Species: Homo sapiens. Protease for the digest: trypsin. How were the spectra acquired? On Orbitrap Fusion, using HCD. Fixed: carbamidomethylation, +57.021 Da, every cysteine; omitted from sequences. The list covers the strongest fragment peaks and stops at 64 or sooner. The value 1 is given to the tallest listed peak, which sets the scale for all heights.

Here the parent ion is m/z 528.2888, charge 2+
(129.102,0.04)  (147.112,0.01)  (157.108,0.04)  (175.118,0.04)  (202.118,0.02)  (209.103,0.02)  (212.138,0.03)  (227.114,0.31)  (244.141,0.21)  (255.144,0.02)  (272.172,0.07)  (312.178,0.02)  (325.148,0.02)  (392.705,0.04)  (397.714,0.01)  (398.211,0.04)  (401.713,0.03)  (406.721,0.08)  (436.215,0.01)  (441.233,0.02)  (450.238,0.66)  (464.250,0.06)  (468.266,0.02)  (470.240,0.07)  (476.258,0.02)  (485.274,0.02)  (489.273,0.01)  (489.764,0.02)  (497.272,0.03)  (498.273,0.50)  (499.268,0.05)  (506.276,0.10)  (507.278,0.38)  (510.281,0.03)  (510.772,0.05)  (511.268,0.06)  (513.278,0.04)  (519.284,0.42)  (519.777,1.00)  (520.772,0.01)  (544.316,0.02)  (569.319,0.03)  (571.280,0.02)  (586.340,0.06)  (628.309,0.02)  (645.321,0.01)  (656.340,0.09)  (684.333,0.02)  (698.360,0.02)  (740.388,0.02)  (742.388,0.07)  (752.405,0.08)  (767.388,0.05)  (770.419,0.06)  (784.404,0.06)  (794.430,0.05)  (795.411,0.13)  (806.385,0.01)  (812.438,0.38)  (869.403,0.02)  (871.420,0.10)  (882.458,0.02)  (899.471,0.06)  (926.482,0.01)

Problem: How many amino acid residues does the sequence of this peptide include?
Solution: 9 residues in total.

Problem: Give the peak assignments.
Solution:
  175.118 y(1) +R
  272.172 y(2) +P
  586.340 y(5) +TGR
  812.438 y(7) +PE
  406.721 y(7)++
  244.141 b(2) +SR
  470.240 b(4) +PE
  571.280 b(5) +T
  628.309 b(6) +G
  784.404 b(7) +R
  392.705 b(7)++
  441.233 b(8)++ +P
  157.108 y(1)-H2O
  255.144 y(2)-NH3
  468.266 y(4)-NH3
  569.319 y(5)-NH3
  698.360 y(6)-NH3
  794.430 y(7)-H2O
  795.411 y(7)-NH3
  397.714 y(7)-H2O++
  398.211 y(7)-NH3++
  476.258 y(8)-NH3++
  227.114 b(2)-NH3
  767.388 b(7)-NH3
  519.284 precursor-H2O++
  519.777 precursor-NH3++

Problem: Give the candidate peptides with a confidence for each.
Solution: SRPETGRPR - 99%

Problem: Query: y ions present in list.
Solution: y1, y2, y5 and y7.

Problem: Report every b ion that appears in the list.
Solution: b2, b4, b5, b6, b7 and b8.

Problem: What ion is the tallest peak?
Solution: The identity of the m/z 519.777 peak is precursor-NH3++: the whole peptide after loss of ammonia.

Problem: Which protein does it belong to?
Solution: Putative ribosomal protein eS10-like (RPS10P5, Q9NQ39), residues 108 to 116; the same sequence is also encoded elsewhere (other genes: 1).